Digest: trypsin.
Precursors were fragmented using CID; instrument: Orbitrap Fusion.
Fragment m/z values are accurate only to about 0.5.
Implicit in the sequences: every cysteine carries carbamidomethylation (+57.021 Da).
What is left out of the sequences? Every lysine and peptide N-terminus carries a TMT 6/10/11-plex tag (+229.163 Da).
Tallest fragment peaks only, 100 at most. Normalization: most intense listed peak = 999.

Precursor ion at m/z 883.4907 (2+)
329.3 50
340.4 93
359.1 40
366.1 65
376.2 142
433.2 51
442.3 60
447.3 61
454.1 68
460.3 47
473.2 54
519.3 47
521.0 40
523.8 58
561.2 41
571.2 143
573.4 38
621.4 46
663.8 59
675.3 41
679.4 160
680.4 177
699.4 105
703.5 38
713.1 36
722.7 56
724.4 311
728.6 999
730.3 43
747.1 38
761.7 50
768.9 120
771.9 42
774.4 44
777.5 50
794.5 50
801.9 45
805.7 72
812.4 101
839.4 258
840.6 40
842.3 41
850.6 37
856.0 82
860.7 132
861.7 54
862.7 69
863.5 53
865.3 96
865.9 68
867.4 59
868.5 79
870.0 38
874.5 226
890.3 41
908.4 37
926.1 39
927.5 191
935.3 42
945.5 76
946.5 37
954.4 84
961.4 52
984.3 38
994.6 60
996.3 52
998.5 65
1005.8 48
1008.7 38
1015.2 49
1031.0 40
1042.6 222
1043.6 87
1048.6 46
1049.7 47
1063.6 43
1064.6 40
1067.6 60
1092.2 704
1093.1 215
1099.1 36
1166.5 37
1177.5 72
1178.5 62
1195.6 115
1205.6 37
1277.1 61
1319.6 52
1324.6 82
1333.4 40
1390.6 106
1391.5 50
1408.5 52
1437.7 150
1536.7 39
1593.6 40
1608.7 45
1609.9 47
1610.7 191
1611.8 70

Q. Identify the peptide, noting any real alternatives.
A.
- VLEQLDDYNAK (0.99)

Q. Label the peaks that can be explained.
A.
- b_1, 329.3
- y_1, 376.2
- b_2, 442.3
- y_2, 447.3
- b_3, 571.2
- b_4, 699.4
- y_4, 724.4
- b_5-H2O, 794.5
- b_5, 812.4
- y_5, 839.4
- precursor-H2O++, 874.5
- b_6, 927.5
- y_6, 954.4
- b_7, 1042.6
- b_7 iso1, 1043.6
- y_7, 1067.6
- y_8, 1195.6
- b_8, 1205.6
- b_9, 1319.6
- y_9, 1324.6
- b_10, 1390.6
- b_10 iso1, 1391.5
- y_10, 1437.7

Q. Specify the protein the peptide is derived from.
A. Laminin subunit alpha-4 (LAMA4, Q16363), residues 474 to 484.

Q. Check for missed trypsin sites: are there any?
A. No.